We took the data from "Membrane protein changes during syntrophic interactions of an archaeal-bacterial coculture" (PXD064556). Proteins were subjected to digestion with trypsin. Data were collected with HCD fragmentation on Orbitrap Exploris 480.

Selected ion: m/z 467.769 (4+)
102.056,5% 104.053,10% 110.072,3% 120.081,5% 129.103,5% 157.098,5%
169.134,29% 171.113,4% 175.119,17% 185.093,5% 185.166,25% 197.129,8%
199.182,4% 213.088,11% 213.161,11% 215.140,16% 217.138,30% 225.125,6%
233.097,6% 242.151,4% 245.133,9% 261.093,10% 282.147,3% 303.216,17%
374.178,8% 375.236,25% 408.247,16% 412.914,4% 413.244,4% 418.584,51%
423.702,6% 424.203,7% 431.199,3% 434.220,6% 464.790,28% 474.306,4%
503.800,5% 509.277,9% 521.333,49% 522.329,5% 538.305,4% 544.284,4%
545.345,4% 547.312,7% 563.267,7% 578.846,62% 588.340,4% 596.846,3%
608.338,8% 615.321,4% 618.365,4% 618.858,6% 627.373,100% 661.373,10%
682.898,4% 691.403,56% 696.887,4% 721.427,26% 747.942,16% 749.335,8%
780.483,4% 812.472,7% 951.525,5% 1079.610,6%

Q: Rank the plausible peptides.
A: LMELGAPDIIIRNEKR (0.99)

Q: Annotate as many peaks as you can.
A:
y1: 175.12
y2: 303.22
y6++: 408.25
y7++: 464.79
y8++: 521.33
y9++: 578.85
y10++: 627.37
y10+++: 418.58
y12++: 691.40
y13++: 747.94
y14++: 812.47
b2: 245.13
b3: 374.18
b5: 544.28
b6: 615.32
y10-H2O++: 618.37
y10-NH3++: 618.86
a2: 217.14
int LG: 171.11
int PD-CO: 185.09
int PD: 213.09
int ME-CO: 233.10
int LGA: 242.15
int ME: 261.09
int MELG: 431.20
imm(E): 102.06
imm(M): 104.05

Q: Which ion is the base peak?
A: m/z 627.373 is due to y10++, that is, the last 10 residues (PDIIIRNEKR), charge 2+.

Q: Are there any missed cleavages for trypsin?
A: Yes, 2: after R12 and K15.

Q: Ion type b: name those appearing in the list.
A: b2, b3, b5 and b6.